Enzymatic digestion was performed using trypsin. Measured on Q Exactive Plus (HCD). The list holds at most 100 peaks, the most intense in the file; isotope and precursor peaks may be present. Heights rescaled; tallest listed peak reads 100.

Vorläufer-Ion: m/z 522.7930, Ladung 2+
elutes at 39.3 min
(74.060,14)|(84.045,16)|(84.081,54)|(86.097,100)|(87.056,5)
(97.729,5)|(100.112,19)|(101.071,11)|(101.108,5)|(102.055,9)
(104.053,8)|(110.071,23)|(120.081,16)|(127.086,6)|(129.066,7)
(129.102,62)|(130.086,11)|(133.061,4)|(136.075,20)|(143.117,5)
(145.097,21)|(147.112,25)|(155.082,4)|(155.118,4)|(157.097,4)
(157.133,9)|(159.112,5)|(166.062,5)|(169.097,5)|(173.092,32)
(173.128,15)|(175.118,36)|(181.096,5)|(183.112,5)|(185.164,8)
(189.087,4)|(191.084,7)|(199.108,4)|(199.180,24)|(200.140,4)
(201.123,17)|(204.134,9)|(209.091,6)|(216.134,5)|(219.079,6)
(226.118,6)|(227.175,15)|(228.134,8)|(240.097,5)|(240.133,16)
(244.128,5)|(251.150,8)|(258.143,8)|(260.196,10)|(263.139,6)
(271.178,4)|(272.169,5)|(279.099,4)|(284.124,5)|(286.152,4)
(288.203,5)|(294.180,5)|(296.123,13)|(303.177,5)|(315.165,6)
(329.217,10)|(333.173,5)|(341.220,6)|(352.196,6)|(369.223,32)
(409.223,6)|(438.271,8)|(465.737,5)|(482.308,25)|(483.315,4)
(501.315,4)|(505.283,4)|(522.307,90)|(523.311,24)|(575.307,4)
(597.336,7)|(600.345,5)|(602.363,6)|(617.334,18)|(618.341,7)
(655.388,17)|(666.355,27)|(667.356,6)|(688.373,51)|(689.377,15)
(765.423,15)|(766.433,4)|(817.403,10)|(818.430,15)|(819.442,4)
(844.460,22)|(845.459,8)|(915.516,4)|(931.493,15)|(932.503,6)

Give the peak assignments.
175.118 is y1 +R, 303.177 is y2 +Q, 617.334 is y5 +SNI, 688.373 is y6 +A, 844.460 is y8 +GV, 931.493 is y9 +S, 201.123 is b2 +LS, 258.143 is b3 +G, 286.152 is y2-NH3, 183.112 is b2-H2O, 240.133 is b3-H2O, 173.128 is a2, 226.118 is SGV-H2O internal, 228.134 is GVA internal, 244.128 is SGV internal, 315.165 is SNI internal, 84.045 is Imm-Q-NH3, 86.097 is Imm-L/I, 87.056 is Imm-N, 101.071 is Imm-Q, 618.341 is y5 isotope, 689.377 is y6 isotope, 845.459 is y8 isotope, 932.503 is y9 isotope

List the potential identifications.
LSGVASNIQR - 99%

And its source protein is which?
Rho GTPase-activating protein 32 (Arhgap32, Q811P8), residues 408 to 417.